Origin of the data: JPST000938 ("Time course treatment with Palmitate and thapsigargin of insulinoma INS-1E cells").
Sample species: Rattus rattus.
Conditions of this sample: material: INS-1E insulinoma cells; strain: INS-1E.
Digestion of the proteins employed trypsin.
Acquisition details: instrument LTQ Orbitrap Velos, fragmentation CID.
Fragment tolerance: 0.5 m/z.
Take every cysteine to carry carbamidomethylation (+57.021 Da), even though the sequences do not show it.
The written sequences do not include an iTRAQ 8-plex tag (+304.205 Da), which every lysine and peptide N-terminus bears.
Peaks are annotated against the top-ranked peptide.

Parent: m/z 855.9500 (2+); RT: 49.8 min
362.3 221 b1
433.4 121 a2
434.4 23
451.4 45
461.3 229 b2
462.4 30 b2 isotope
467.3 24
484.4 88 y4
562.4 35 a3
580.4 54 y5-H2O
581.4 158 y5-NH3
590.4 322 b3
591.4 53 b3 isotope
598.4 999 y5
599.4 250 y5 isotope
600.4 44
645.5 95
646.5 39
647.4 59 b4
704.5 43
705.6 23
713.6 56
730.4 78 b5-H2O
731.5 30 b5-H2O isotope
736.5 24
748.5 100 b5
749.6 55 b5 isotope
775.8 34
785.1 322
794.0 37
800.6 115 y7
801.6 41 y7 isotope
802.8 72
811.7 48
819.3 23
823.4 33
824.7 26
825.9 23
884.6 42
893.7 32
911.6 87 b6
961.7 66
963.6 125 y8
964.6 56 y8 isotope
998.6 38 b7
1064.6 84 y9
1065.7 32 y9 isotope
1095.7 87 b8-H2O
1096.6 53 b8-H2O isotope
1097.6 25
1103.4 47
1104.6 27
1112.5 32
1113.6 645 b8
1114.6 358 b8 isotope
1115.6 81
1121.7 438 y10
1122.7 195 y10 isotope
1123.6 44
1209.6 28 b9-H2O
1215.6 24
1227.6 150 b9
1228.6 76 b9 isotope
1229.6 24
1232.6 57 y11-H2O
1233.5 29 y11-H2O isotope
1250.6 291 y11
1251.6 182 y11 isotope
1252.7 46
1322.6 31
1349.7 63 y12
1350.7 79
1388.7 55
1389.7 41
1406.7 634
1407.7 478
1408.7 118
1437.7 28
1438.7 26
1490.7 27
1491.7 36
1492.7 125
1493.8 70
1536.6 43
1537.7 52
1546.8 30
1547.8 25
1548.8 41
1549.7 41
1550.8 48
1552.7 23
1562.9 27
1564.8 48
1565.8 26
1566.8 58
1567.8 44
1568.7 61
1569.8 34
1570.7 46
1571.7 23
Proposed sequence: GVEGTYSDNPIVR (prob. 99%)
Theoretical neutral mass: 1709.8891 Da
Share of listed intensity explained: 61%
Stretches of unproven order: P10-R13